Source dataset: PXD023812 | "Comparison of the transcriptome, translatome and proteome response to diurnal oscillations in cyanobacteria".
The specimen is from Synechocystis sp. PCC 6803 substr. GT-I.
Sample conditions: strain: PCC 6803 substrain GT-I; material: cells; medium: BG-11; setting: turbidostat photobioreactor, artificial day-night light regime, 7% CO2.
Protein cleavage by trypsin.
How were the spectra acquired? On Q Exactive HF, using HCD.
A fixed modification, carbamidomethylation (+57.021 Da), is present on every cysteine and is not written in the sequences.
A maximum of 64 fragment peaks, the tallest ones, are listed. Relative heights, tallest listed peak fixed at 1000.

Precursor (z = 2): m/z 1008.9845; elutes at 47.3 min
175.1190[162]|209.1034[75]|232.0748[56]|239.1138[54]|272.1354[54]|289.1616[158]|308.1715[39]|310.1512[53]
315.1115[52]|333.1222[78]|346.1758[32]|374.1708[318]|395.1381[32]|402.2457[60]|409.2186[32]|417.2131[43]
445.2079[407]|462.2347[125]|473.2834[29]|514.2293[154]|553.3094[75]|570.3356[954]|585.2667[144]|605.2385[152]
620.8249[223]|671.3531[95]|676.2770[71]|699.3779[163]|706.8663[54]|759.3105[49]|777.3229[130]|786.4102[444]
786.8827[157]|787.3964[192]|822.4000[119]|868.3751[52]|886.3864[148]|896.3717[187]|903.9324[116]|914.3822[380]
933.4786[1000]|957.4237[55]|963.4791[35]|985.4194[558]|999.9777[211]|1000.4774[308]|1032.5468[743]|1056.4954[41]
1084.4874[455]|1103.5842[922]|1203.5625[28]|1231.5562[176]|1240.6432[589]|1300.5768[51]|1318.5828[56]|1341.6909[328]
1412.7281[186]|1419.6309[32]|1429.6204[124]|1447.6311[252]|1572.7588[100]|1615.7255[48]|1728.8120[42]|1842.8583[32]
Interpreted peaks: y1 +R (175.12) | y2 +N (289.16) | y3 +I (402.25) | y4 +A (473.28) | y5 +P (570.34) | y6 +E (699.38) | y7 +S (786.41) | y8 +F (933.48) | y9 +V (1032.55) | y10 +A (1103.58) | y11 +H (1240.64) | y11 2+ (620.82) | y12 +T (1341.69) | y12 2+ (671.35) | y13 +A (1412.73) | y13 2+ (706.87) | y14 +C (1572.76) | y14 2+ (786.88) | y15 2+ +A (822.40) | y16 2+ +Y (903.93) | b3 +(pyro)-QVY (374.17) | b4 +A (445.21) | b5 +C (605.24) | b6 +A (676.28) | b7 +T (777.32) | b8 +H (914.38) | b9 +A (985.42) | b10 +V (1084.49) | b11 +F (1231.56) | b12 +S (1318.58) | b13 +E (1447.63) | b15 +PA (1615.73) | b16 +I (1728.81) | b17 +N (1842.86) | y2-NH3 (272.14) | y5-NH3 (553.31) | b7-H2O (759.31) | b8-H2O (896.37) | b12-H2O (1300.58) | b13-H2O (1429.62) | a3 (346.18) | a4 (417.21) | a8 (886.39) | a9 (957.42) | a10 (1056.50) | a11 (1203.56) | a13 (1419.63) | precursor-H2O 2+ (999.98) | precursor-NH3 2+ (1000.48) | internal-HA (209.10) | internal-AC (232.07) | internal-TH (239.11) | internal-HAV (308.17) | internal-ATH (310.15) | internal-CAT-H2O (315.11) | internal-CAT (333.12) | internal-YAC (395.14) | internal-THAV (409.22)
Shortlist:
#1 (pyro)-QVYACATHAVFSEPAINR	almost certain
Modified residues: cyclisation to pyroglutamate on the N-terminus
Elemental formula: C89H133N25O27S
Explained intensity: 94%
Cleavages seen: 16 of 17
Species: Synechocystis sp.
Observed mass: 2015.954 Da